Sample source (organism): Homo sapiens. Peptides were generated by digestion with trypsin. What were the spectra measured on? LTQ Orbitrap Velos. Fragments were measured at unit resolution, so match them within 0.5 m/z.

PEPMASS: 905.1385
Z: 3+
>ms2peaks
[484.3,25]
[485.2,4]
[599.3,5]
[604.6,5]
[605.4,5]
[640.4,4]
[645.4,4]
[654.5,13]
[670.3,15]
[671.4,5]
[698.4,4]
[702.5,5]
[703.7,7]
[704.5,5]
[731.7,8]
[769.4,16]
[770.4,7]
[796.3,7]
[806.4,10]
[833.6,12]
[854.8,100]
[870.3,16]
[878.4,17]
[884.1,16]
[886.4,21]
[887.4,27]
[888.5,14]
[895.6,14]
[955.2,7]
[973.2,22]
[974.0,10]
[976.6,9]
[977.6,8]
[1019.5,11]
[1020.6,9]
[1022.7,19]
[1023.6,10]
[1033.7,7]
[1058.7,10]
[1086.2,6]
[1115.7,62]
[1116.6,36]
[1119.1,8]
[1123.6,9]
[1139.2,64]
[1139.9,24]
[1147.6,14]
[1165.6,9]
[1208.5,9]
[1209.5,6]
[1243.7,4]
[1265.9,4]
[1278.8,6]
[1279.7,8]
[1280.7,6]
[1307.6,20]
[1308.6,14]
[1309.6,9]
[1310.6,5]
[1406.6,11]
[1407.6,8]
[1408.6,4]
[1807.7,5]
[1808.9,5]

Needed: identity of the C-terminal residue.
Residue: arginine (R).

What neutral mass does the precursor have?
Mass (neutral) 2712.394 Da, computed as (m/z − 1.00728) × 3.

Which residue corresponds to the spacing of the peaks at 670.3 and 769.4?
The residue matching the gap of 99.1 is valine (V), residue mass 99.1.

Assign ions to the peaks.
y4 (484.3) | y5 +D (599.3) | y6 +A (670.3) | y7 +V (769.4) | y9 +LH (1019.5) | y11 +GA (1147.6) | y23 2+ (1243.7) | b7 (806.4) | b17 (1807.7) | b18 2+ +H (973.2) | b19 2+ +V (1022.7) | b21 2+ +AD (1115.7) | a10 (1123.6) | y12 2+ or b12 2+ (654.5) | b17-H2O 2+ or y17-NH3 2+ (895.6) | b11 or b23 2+ (1208.5) | y13 or b13 (1406.6) | y4 13C (485.2) | y6 13C (671.4) | y7 13C (770.4) | y9 13C (1020.6) | b17 13C (1808.9)

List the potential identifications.
* VQAER[Label:13C(6)15N(4)]PDTMLGVVC[Carbamidomethyl]GALHVADVSLR[Label:13C(6)15N(4)], 99%

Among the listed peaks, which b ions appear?
b7, b17, b18, b19 and b21.

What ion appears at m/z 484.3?
mz=484.3; ion=y4; description=the last 4 residues (VSLR), charge 1+